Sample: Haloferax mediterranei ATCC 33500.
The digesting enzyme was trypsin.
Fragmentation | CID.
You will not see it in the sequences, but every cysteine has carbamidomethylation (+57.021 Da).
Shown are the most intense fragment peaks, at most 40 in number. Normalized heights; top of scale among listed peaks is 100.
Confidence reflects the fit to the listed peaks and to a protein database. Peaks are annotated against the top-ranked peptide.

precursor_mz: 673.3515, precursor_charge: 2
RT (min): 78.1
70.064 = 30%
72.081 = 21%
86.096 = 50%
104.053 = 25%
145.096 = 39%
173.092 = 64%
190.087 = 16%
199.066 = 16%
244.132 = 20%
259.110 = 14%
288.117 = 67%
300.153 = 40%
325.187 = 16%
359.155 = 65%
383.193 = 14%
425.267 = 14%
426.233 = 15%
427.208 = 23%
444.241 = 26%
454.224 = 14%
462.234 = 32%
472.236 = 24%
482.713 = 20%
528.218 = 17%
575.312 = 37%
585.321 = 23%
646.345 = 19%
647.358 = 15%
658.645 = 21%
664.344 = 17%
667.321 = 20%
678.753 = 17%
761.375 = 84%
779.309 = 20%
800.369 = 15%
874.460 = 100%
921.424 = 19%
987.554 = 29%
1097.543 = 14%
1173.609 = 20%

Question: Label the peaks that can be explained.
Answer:
m/z 874.460: y8
m/z 761.375: y7
m/z 288.117: b3
m/z 359.155: b4
m/z 173.092: b2
m/z 86.096: imm. L/I
m/z 300.153: int. DAI
m/z 145.096: a2
m/z 575.312: y5
m/z 462.234: y4
m/z 987.554: y9
m/z 444.241: a5
m/z 472.236: b5
m/z 585.321: b6
m/z 1173.609: y11
m/z 646.345: y6
m/z 664.344: prec-H2O 2+
m/z 454.224: b5-H2O

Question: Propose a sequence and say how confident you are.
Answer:
1) TADAILDAITEGR: very high

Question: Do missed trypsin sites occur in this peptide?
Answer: None present.